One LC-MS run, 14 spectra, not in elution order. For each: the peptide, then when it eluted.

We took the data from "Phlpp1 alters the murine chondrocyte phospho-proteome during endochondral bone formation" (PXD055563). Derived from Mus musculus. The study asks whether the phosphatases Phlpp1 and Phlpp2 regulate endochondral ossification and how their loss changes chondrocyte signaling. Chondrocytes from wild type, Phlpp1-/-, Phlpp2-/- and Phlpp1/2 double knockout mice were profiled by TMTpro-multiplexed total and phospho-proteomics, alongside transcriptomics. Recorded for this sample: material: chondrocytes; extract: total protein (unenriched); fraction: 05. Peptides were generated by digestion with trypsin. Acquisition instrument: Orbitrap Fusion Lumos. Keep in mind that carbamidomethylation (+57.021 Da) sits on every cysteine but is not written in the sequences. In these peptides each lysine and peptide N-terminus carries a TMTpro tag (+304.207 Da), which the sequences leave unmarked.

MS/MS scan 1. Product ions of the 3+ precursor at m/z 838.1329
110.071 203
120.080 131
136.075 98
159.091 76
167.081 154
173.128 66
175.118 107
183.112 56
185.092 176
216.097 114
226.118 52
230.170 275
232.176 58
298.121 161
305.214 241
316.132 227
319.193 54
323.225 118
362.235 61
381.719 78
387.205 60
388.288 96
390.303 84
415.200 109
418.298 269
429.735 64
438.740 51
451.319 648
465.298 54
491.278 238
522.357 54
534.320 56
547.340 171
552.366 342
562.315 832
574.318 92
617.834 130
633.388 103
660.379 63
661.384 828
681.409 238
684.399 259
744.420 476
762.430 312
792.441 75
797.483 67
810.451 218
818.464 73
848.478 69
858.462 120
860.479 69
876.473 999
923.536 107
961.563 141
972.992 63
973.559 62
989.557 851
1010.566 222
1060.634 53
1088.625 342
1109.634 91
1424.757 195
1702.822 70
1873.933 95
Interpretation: GEAVTNLVPSMVSLEETK [99%]
Interpreted peaks: 167.081 internal PS-H2O; 185.092 internal PS; 216.097 internal TN; 298.121 internal PSM-H2O; 305.214 intact tag; 316.132 internal PSM; 362.235 b1+; 415.200 internal VPSM; 451.319 y1+; 491.278 b2+; 534.320 a3+; 552.366 y2+; 562.315 b3+; 633.388 a4+; 661.384 b4+; 681.409 y3+; 744.420 b5-H2O+; 762.430 b5+; 792.441 y4-H2O+; 810.451 y4+; 848.478 a6+; 858.462 b6-H2O+; 876.473 b6+; 923.536 y5+; 961.563 a7+; 989.557 b7+; 1010.566 y6+; 1060.634 a8+; 1088.625 b8+; 1109.634 y7+; 1424.757 y10+
Recorded at 109.7 min

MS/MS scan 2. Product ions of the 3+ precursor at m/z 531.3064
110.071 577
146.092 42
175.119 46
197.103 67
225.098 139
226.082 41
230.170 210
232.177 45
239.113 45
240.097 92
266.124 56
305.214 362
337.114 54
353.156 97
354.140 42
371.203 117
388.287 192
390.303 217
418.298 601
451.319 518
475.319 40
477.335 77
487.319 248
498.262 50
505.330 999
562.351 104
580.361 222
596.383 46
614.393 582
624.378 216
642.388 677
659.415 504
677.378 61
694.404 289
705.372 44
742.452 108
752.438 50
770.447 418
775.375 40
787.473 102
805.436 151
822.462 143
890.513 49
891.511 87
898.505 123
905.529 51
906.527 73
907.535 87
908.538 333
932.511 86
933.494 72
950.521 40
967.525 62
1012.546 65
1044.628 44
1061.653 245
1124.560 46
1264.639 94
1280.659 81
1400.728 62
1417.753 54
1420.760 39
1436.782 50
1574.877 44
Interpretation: ISHQQNEK [99%]
Interpreted peaks: 110.071 Imm-H; 197.103 internal SH-CO; 225.098 internal SH; 266.124 internal HQ; 305.214 intact tag; 353.156 internal SHQ; 390.303 a1+; 418.298 b1+; 451.319 y1+; 477.335 a2+; 487.319 b2-H2O+; 498.262 b6-NH3++; 505.330 b2+; 562.351 y2-H2O+; 580.361 y2+; 614.393 a3+; 624.378 b3-H2O+; 642.388 b3+; 677.378 y3-NH3+; 694.404 y3+; 742.452 a4+; 752.438 b4-H2O+; 770.447 b4+; 805.436 y4-NH3+; 822.462 y4+; 898.505 b5+; 932.511 y5-H2O+; 933.494 y5-NH3+; 950.521 y5+; 1012.546 b6+; 1124.560 b7-NH3+
Recorded at 31.9 min

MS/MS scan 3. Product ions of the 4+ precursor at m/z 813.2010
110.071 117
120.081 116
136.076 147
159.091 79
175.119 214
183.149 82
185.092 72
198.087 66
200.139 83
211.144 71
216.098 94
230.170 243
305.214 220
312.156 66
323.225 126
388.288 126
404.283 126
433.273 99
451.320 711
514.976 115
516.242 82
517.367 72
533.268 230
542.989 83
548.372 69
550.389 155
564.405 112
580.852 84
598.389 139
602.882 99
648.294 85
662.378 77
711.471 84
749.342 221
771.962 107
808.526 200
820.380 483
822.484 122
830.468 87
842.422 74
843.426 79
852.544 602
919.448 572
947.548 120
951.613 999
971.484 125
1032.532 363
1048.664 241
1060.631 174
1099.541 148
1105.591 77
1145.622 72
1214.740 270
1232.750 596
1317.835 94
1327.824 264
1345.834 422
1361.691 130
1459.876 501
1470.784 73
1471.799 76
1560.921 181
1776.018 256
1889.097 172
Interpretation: KDVPPSINTTNIDTLLVATDQTER [99%]
Interpreted peaks: 175.119 y1+; 185.092 internal PS; 198.087 internal NT-H2O; 216.098 internal NT; 305.214 intact tag; 312.156 internal DVP; 516.242 y4-NH3+; 533.268 y4+; 648.294 y5+; 749.342 y6+; 771.962 b9-H2O++; 820.380 y7+; 822.484 b10-H2O++; 852.544 b2+; 919.448 y8+; 951.613 b3+; 1032.532 y9+; 1048.664 b4+; 1145.622 y10+; 1214.740 b6-H2O+; 1232.750 b6+; 1317.835 a7+; 1327.824 b7-H2O+; 1345.834 b7+; 1361.691 y12+; 1459.876 b8+; 1560.921 b9+; 1776.018 b11+; 1889.097 b12+
Recorded at 102.5 min

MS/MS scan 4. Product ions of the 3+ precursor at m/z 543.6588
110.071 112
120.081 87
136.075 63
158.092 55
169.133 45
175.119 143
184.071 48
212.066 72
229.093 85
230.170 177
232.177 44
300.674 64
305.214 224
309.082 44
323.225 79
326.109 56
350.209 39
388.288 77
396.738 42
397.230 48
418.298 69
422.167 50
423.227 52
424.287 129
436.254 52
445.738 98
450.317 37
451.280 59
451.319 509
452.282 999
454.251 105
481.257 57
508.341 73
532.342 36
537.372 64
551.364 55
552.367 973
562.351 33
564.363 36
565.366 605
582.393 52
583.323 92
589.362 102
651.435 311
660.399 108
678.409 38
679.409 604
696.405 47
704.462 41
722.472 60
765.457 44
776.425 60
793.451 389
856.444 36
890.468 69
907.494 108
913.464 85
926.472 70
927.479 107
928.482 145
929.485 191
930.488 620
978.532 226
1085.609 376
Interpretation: FINNNAVTK [99%]
Interpreted peaks: 120.081 Imm-F; 229.093 internal NN; 305.214 intact tag; 424.287 a1+; 451.319 y1+; 452.282 b1+; 537.372 a2+; 552.367 y2+; 565.366 b2+; 651.435 y3+; 679.409 b3+; 704.462 y4-H2O+; 722.472 y4+; 765.457 a4+; 776.425 b4-NH3+; 793.451 b4+; 890.468 b5-NH3+; 907.494 b5+; 978.532 b6+
Recorded at 71.7 min

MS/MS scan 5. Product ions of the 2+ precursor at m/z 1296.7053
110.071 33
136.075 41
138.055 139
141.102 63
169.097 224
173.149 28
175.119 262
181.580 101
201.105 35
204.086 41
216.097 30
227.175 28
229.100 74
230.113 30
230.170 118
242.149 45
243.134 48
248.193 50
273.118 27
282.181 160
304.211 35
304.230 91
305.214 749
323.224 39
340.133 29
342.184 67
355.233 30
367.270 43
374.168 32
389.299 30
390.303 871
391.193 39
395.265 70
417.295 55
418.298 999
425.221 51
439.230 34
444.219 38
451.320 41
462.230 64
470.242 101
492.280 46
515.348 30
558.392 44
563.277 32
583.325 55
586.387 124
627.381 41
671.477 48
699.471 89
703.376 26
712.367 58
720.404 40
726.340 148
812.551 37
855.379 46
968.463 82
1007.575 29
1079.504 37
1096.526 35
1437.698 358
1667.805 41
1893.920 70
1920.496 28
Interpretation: IPALLNTQPMLQLEYTATDR [99%]
Interpreted peaks: 136.075 Imm-Y; 141.102 internal PA-CO; 169.097 internal PA; 175.119 y1+; 201.105 internal PM-CO; 216.097 internal NT; 227.175 internal LL; 229.100 internal PM; 230.113 internal TQ; 242.149 internal LQ; 243.134 internal LE; 273.118 y2-NH3+; 282.181 internal PAL; 305.214 intact tag; 342.184 internal PML; 355.233 internal LQL; 374.168 y3-NH3+; 390.303 a1+; 391.193 y3+; 395.265 internal PALL; 418.298 b1+; 444.219 y4-H2O+; 462.230 y4+; 470.242 internal QPML; 515.348 b2+; 558.392 a3+; 563.277 y5+; 583.325 internal PMLQL; 586.387 b3+; 671.477 a4+; 699.471 b4+; 712.367 internal PMLQLE; 726.340 y6+; 812.551 b5+; 855.379 y7+; 968.463 y8+; 1079.504 y9-NH3+; 1096.526 y9+; 1437.698 y12+; 1893.920 y16+
Recorded at 120.9 min

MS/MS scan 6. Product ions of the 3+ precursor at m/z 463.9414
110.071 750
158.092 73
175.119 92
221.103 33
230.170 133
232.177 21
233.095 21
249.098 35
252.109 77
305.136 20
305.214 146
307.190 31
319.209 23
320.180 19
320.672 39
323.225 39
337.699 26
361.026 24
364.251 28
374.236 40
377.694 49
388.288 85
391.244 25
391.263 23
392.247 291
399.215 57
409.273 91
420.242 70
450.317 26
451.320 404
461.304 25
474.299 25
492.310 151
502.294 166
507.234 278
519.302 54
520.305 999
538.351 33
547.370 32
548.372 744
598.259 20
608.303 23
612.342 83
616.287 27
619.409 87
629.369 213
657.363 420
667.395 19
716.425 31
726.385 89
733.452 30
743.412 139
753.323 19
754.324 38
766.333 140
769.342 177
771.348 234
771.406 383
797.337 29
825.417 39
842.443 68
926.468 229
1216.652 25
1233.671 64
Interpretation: SQHNAPK [99%]
Interpreted peaks: 110.071 Imm-H; 252.109 internal HN; 305.214 intact tag; 320.180 b3-H2O++; 320.672 b3-NH3++; 364.251 a1+; 377.694 b4-NH3++; 392.247 b1+; 451.320 y1+; 492.310 a2+; 502.294 b2-H2O+; 520.305 b2+; 548.372 y2+; 619.409 y3+; 629.369 a3+; 657.363 b3+; 716.425 y4-NH3+; 733.452 y4+; 743.412 a4+; 771.406 b4+; 825.417 b5-NH3+; 842.443 b5+
Recorded at 23.5 min

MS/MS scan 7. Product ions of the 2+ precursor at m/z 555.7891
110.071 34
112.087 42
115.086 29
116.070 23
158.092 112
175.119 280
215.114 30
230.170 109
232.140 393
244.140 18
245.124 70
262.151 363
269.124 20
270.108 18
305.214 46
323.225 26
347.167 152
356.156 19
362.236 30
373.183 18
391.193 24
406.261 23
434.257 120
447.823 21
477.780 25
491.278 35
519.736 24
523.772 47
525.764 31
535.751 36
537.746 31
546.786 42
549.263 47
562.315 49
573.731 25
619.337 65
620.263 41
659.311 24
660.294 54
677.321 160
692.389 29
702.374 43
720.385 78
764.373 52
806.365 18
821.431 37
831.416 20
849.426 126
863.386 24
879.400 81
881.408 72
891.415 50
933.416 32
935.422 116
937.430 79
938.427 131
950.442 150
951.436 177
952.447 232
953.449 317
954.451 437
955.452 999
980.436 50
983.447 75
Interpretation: EQGTESR [99%]
Interpreted peaks: 112.087 Imm-R-NH3; 158.092 y1-NH3+; 175.119 y1+; 244.140 y2-H2O+; 245.124 y2-NH3+; 262.151 y2+; 305.214 intact tag; 373.183 y3-H2O+; 391.193 y3+; 406.261 a1+; 434.257 b1+; 546.786 precursor-H2O++; 549.263 y5+; 562.315 b2+; 619.337 b3+; 659.311 y6-H2O+; 660.294 y6-NH3+; 677.321 y6+; 692.389 a4+; 702.374 b4-H2O+; 720.385 b4+; 821.431 a5+; 831.416 b5-H2O+; 849.426 b5+
Likely also present: GETGDDGR (2+, m/z 555.77): 232.140 y2+; 347.167 y3+; 491.278 b2+; 620.263 y6+; 764.373 b5+; 879.400 b6+
Recorded at 16.0 min

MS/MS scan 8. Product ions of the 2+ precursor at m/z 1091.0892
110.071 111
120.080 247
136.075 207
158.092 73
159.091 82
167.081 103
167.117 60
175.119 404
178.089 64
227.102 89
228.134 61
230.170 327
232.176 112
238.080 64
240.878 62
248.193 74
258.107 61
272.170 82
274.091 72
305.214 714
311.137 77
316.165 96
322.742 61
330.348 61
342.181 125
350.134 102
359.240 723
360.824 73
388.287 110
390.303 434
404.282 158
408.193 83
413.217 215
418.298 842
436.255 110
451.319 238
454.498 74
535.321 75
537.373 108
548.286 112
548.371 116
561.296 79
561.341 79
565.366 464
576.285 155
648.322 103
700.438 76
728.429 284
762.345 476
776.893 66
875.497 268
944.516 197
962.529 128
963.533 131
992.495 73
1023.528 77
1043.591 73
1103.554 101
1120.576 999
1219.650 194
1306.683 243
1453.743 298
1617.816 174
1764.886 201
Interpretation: IFYFSVPPFAYADIAR [99%]
Interpreted peaks: 120.080 Imm-F; 136.075 Imm-Y; 158.092 y1-NH3+; 175.119 y1+; 305.214 intact tag; 311.137 internal FY; 316.165 internal PFA; 342.181 internal PPF; 350.134 internal YAD; 359.240 y3+; 390.303 a1+; 413.217 internal PPFA; 418.298 b1+; 537.373 a2+; 565.366 b2+; 576.285 internal PPFAY; 700.438 a3+; 728.429 b3+; 875.497 b4+; 944.516 b5-H2O+; 962.529 b5+; 963.533 b5+ isotope; 1023.528 y9+; 1043.591 b6-H2O+; 1103.554 y10-NH3+; 1120.576 y10+; 1219.650 y11+; 1306.683 y12+; 1453.743 y13+
Recorded at 128.8 min

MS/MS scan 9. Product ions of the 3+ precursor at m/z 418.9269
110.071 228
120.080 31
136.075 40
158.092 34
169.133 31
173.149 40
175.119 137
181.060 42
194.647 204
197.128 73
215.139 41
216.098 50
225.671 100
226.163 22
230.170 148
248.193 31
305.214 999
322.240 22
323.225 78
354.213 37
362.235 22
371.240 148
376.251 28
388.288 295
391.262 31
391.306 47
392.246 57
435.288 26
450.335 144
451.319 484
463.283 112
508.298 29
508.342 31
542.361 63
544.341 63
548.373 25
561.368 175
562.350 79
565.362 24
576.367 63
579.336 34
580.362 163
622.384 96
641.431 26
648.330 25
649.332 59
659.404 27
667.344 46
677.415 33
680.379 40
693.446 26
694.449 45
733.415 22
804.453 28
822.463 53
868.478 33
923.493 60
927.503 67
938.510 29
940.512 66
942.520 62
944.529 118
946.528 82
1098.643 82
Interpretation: GTVQGGK [95%]
Interpreted peaks: 226.163 y1++; 305.214 intact tag; 362.235 b1+; 435.288 a2+; 451.319 y1+; 463.283 b2+; 508.342 y2+; 544.341 b3-H2O+; 562.350 b3+; 565.362 y3+; 804.453 b6+
Recorded at 38.3 min

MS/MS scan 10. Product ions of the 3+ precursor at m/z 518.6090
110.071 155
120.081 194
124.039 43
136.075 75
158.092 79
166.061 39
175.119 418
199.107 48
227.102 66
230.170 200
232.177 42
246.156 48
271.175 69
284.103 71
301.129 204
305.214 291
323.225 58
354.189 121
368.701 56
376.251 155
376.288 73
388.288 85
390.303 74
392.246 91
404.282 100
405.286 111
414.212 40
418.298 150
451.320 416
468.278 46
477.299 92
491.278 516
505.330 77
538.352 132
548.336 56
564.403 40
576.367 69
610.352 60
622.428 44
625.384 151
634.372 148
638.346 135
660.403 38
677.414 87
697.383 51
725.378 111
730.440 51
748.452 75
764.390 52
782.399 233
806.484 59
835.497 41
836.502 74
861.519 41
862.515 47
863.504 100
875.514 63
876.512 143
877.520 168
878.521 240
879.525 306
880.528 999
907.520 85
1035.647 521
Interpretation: ADFSGM(+15.99)SSK [99%]
Interpreted peaks: 120.081 Imm-F; 305.214 intact tag; 376.251 b1+; 451.320 y1+; 491.278 b2+; 538.352 y2+; 610.352 a3+; 625.384 y3+; 638.346 b3+; 697.383 a4+; 725.378 b4+; 764.390 b5-H2O+; 782.399 b5+
Recorded at 51.1 min

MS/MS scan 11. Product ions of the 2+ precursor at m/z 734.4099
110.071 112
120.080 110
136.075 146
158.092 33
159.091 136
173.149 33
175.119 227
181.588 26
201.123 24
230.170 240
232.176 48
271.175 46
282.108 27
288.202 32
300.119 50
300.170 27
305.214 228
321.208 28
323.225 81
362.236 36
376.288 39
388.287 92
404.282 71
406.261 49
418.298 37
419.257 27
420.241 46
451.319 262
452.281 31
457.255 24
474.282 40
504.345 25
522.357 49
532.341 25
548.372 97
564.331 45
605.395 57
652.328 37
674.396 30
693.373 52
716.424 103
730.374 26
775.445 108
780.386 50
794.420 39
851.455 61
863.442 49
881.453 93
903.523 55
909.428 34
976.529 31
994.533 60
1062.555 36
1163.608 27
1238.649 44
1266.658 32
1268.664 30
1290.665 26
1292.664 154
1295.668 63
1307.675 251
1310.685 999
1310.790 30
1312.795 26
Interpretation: TASETSLWLR [99%]
Interpreted peaks: 158.092 y1-NH3+; 159.091 Imm-W; 175.119 y1+; 271.175 y2-NH3+; 288.202 y2+; 305.214 intact tag; 406.261 b1+; 457.255 y3-NH3+; 474.282 y3+; 564.331 b3+; 674.396 y5+; 693.373 b4+; 775.445 y6+; 794.420 b5+; 863.442 b6-H2O+; 881.453 b6+; 976.529 b7-H2O+; 994.533 b7+; 1062.555 y9+
Recorded at 82.2 min

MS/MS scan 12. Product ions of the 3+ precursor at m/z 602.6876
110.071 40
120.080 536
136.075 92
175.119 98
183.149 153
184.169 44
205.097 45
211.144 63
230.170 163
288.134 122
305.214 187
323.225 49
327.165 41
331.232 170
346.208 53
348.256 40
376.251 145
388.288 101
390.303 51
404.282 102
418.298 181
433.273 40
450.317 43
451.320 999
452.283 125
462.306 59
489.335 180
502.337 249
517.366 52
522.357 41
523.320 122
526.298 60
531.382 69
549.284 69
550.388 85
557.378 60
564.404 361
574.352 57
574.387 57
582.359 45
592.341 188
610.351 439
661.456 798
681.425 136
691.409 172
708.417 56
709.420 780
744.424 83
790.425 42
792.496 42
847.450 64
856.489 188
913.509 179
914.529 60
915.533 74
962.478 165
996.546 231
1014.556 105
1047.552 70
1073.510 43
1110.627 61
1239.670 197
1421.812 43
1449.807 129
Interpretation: FASVFGTMPLK [99%]
Interpreted peaks: 120.080 Imm-F; 183.149 internal PL-CO; 205.097 internal FG; 211.144 internal PL; 305.214 intact tag; 331.232 y3++; 451.320 y1+; 452.283 b1+; 523.320 b2+; 564.404 y2+; 582.359 a3+; 592.341 b3-H2O+; 610.351 b3+; 661.456 y3+; 681.425 a4+; 691.409 b4-H2O+; 709.420 b4+; 792.496 y4+; 856.489 b5+; 913.509 b6+; 996.546 b7-H2O+; 1014.556 b7+
Recorded at 113.9 min

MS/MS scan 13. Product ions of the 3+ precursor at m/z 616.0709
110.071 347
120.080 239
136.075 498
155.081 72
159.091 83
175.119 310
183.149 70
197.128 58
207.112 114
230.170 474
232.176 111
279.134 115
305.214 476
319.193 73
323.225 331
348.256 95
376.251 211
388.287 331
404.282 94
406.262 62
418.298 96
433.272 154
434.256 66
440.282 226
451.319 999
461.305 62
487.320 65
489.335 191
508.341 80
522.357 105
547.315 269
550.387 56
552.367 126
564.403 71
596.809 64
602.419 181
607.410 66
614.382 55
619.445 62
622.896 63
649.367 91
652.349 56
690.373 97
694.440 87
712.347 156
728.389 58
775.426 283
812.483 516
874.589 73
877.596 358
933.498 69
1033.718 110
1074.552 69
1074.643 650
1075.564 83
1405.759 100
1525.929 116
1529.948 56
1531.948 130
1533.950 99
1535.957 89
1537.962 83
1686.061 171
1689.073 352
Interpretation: ALLKPYTK [98%]
Interpreted peaks: 136.075 Imm-Y; 305.214 intact tag; 348.256 a1+; 376.251 b1+; 451.319 y1+; 489.335 b2+; 552.367 y2+; 602.419 b3+; 614.382 y5-NH3++; 622.896 y5++; 812.483 y4+
Recorded at 76.4 min

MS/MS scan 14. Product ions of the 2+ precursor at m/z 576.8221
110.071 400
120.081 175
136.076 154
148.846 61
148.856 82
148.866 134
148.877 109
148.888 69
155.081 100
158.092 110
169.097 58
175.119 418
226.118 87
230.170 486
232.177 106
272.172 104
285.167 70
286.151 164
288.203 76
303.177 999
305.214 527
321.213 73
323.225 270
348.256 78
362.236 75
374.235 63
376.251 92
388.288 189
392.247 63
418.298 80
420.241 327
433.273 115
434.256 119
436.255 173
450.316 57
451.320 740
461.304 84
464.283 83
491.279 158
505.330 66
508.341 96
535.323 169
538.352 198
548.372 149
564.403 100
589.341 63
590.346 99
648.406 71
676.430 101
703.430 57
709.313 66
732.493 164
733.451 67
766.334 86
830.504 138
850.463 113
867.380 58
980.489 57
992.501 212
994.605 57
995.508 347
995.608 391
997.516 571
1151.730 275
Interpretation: MVLSDQR [95%]
Interpreted peaks: 158.092 y1-NH3+; 175.119 y1+; 285.167 y2-H2O+; 286.151 y2-NH3+; 303.177 y2+; 305.214 intact tag; 436.255 b1+; 535.323 b2+; 648.406 b3+; 850.463 b5+
Recorded at 54.6 min